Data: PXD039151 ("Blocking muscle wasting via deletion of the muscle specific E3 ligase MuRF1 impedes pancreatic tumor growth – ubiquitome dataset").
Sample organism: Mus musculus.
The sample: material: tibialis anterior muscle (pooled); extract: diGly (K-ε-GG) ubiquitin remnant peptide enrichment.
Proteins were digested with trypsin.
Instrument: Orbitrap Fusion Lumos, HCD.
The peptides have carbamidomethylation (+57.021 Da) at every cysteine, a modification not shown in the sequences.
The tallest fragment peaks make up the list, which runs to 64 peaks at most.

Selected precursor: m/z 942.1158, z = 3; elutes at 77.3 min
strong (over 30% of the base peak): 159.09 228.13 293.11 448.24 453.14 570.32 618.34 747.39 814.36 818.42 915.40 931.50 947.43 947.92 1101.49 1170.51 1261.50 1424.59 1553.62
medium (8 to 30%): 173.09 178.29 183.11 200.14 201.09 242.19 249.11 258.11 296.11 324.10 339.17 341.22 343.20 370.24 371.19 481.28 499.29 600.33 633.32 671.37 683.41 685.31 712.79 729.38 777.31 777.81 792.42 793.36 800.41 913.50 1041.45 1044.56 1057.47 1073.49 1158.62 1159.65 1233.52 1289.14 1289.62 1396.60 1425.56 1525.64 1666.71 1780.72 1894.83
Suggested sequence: MAYRYETWCYELNLIAEGLKATE (prob. 99%)
Modified residues: only the fixed ones
Chemical formula: C127H190N30O39S2
Theoretical neutral mass: 2823.3248 Da
Mass error: +0.3 ppm
Share of listed intensity explained: 77%
Bonds covered: 15 of 22
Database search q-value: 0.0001
Source protein: AMP deaminase 1 (Ampd1, Q3V1D3)
Position in protein: 723-745
Residues the ladder does not order: M1-Y5, G18-L19, K20-A21, T22-E23
Assigned peaks: imm W 159.09, internal AT 173.09, internal KA 200.14, internal AE 201.09, internal LN 228.13, internal LK 242.19, y2+ 249.11, internal AEG 258.11, internal YE 293.11, internal CY-CO 296.11, internal CY 324.10, internal LNL 341.22, internal GLKA 370.24, internal IAEG 371.19, y4+ 448.24, internal CYE 453.14, y6-H2O+ 600.33, y6+ 618.34, b5+ 685.31, b10++ 712.79, y7-H2O+ 729.38, y7+ 747.39, b11++ 777.31, b11++ 13C 777.81, y8-H2O+ 800.41, b6+ 814.36, y8+ 818.42, y9-H2O+ 913.50, b7+ 915.40, y9+ 931.50, b14++ 947.43, b14++ 13C 947.92, a8+ 1073.49, b8+ 1101.49, y11+ 1158.62, a9+ 1233.52, b9+ 1261.50, b10+ 1424.59, b11+ 1553.62, b12+ 1666.71, b13+ 1780.72